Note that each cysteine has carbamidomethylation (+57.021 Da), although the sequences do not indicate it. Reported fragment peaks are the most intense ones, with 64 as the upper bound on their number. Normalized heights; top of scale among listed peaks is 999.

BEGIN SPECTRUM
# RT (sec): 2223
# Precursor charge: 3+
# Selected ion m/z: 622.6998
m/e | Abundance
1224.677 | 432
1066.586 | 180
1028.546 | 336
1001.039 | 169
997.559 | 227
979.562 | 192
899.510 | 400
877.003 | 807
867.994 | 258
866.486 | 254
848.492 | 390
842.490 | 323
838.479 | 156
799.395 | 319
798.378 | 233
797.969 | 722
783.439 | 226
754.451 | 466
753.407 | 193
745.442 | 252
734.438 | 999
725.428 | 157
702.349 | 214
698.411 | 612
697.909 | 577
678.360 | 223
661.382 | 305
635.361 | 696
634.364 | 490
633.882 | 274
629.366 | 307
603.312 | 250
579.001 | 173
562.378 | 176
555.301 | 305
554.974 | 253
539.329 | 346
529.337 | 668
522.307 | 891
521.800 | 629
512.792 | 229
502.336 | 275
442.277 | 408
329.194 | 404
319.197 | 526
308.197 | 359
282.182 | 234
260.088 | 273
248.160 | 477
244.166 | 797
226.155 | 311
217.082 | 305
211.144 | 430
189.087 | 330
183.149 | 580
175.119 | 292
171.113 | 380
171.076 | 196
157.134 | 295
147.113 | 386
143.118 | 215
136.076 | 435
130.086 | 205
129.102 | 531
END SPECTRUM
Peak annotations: 147.113 = y1 +K | 248.160 = y2 +T | 319.197 = y3 +A | 529.337 = y5 +PL | 997.559 = y10 | 633.882 = y12^2+ +IR | 697.909 = y13^2+ +Q | 754.451 = y14^2+ +L | 797.969 = y15^2+ +S | 848.492 = y16^2+ +T | 877.003 = y17^2+ +G | 171.113 = b2 +LG | 1224.677 = b12 | 129.102 = y1-H2O | 130.086 = y1-NH3 | 979.562 = y10-H2O | 745.442 = y14-H2O^2+ | 867.994 = y17-H2O^2+ | 143.118 = a2 | 244.166 = a3 | 282.182 = internal PLA | 698.411 = y13^2+ M+1
Putative IDs:
1) LGTSLQIRPSGNLPLATK (prob. 0.99)
Calculated mass: 1865.0734 Da
Backbone bonds with an ion: 12 of 17
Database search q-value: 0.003
Protein's organism: Homo sapiens
Termini: one end was not made by the enzyme
Order not fixed by the main ion series: I7-R8, P9-N12, P14-L15

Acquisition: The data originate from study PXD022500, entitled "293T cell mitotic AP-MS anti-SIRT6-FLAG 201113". The sample comes from Homo sapiens. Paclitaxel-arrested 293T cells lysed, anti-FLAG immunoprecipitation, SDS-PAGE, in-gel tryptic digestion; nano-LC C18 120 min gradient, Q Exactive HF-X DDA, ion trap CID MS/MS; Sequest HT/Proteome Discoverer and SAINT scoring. Recorded for this sample: strain: HEK293T; material: cells; treatment: paclitaxel (mitotic arrest); time: mitosis; medium: DMEM with 10% fetal bovine serum; extract: anti-FLAG immunoprecipitation, in-gel digest. Proteolysis was carried out with trypsin. Acquired with HCD fragmentation.